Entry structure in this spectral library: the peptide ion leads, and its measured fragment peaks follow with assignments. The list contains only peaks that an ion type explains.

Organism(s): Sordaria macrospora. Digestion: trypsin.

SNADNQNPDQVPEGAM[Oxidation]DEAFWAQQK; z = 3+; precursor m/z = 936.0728
(1623.712 1000) (y14)
(1559.719 315) (y14-CH4SO)
(660.347 278) (y5)
(474.267 250) (y4)
(1166.471 222) (b11-NH3)
(341.145 216) (internal PDQ)
(727.261 148) (b7-NH3)
(807.417 147) (y6)
(1007.493 136) (y8)
(878.454 129) (y7)
(744.289 128) (b7)
(1183.504 125) (b11)
(617.225 110) (internal PEGAM[Oxidation]D)
(1122.521 101) (y9)
(1722.763 94) (y15)
(1084.419 88) (b10)
(284.123 84) (internal PEG)
(502.197 83) (b5)
(227.102 82) (internal PE)
(275.171 80) (y2)
(403.230 80) (y3)
(202.083 77) (b2)
(1605.687 77) (y14-H2O)
(386.204 73) (y3-NH3)
(1269.547 73) (y10)
(385.219 70) (y3-H2O)
(440.212 62) (internal PDQV)
(630.245 54) (b6)
(258.145 52) (y2-NH3)
(355.160 48) (internal PEGA)
(613.221 48) (b6-NH3)
(1067.390 45) (b10-NH3)
(213.087 43) (internal PD)
(257.159 31) (y2-H2O)
(388.145 31) (b4)
(273.120 28) (b3)
(803.849 22) (y14-NH3(2+))
(1165.480 21) (b11-H2O)
(726.276 20) (b7-H2O)
Posterior probability: 99%

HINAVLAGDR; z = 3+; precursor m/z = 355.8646
(436.230 1000) (b4)
(86.097 828) (imm L/I)
(418.203 799) (y4)
(531.287 795) (y5)
(347.169 480) (y3)
(110.071 472) (imm H)
(175.119 446) (y1)
(535.299 267) (b5)
(251.150 246) (b2)
(365.193 215) (b3)
(223.155 210) (a2)
(507.302 125) (a5)
(158.093 105) (y1-NH3)
(330.141 97) (y3-NH3)
(408.234 65) (a4)
(401.177 64) (y4-NH3)
(157.134 54) (internal LA-CO)
(185.128 47) (internal LA)
(273.121 47) (y2-NH3)
(648.389 45) (b6)
(88.040 35) (imm D)
(112.087 32) (imm R-NH3)
(518.272 32) (b5-NH3)
(157.107 23) (y1-H2O)
Posterior probability: 99%

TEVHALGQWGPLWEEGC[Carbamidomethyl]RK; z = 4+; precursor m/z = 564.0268
(159.092 1000) (imm W)
(964.431 898) (y7)
(778.352 610) (y6)
(1231.584 578) (y10)
(1174.554 527) (y9)
(538.263 338) (b5)
(649.308 295) (y5)
(1077.512 287) (y8)
(520.265 259) (y4)
(183.149 253) (internal PL-CO)
(203.103 218) (a2)
(651.348 179) (b6)
(231.098 178) (b2)
(467.223 157) (b4)
(709.344 148) (y11(2+))
(708.368 136) (b7)
(211.144 118) (internal PL)
(237.135 111) (internal VH)
(510.269 103) (a5)
(308.173 85) (internal VHA)
(209.103 83) (internal HA)
(268.165 74) (internal GPL)
(454.244 64) (internal WGPL)
(397.220 47) (internal PLW)
(439.231 45) (a4)
(760.335 36) (y6-H2O)
(633.339 33) (b6-H2O)
(947.399 33) (y7-NH3)
(526.265 33) (internal PLWE)
(421.256 30) (internal VHAL)
Posterior probability: 99%